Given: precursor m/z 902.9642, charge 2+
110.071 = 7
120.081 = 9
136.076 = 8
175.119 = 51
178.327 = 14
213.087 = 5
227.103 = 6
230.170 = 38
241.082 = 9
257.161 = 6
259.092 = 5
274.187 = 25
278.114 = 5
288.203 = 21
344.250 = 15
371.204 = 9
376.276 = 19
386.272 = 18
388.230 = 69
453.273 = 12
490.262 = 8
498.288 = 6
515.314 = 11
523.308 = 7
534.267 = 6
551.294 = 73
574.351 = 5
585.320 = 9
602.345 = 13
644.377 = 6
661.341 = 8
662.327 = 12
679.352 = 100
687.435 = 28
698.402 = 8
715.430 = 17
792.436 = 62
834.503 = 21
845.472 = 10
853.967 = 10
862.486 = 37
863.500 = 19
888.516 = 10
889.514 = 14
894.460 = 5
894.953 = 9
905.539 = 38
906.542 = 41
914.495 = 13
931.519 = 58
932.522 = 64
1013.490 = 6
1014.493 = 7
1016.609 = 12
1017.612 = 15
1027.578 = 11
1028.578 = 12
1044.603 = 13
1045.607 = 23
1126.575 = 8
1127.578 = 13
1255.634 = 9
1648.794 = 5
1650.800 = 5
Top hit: [TMT6plex]-RESIFC[Trioxidation]IQYNVR 0.90
Mods: a TMT 6/10/11-plex tag on the N-terminus and trioxidation on C6
Precursor neutral mass: 1803.914 Da
Order not fixed by the main ion series: F5-C6
Annotation: 175.119 is y1, 274.187 is y2, 388.230 is y3, 551.294 is y4, 679.352 is y5, 792.436 is y6, 386.272 is b1, 515.314 is b2, 602.345 is b3, 715.430 is b4, 1013.490 is b6, 1126.575 is b7, 257.161 is y2-17, 371.204 is y3-17, 534.267 is y4-17, 662.327 is y5-17, 498.288 is b2-17, 585.320 is b3-17, 698.402 is b4-17, 845.472 is b5-17, 574.351 is a3, 687.435 is a4, 278.114 is int. YN, 120.081 is immonium F, 136.076 is immonium Y, 230.170 is tag ion, 1014.493 is b6 M+1

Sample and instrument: Organism of origin: Mus musculus. The study asks how the natural compound Corylin delays aging in mice, using proteome, phosphoproteome and lysine acetylome profiling of quadriceps, kidney and liver from male and female mice. Young, aged, and aged Corylin-treated mice are compared, with samples multiplexed by TMT 10-plex labeling alongside a pooled reference channel. These runs are the phosphoproteome part. Sample details: strain: C57BL/6J; material: quadriceps muscle; extract: TiO2 phosphopeptide enrichment (acetyl-lysine flow-through); sex: male; mixed groups: young, aged, aged + Corylin, pooled reference. Digestion was done with trypsin. Source instrument: Orbitrap Fusion Lumos.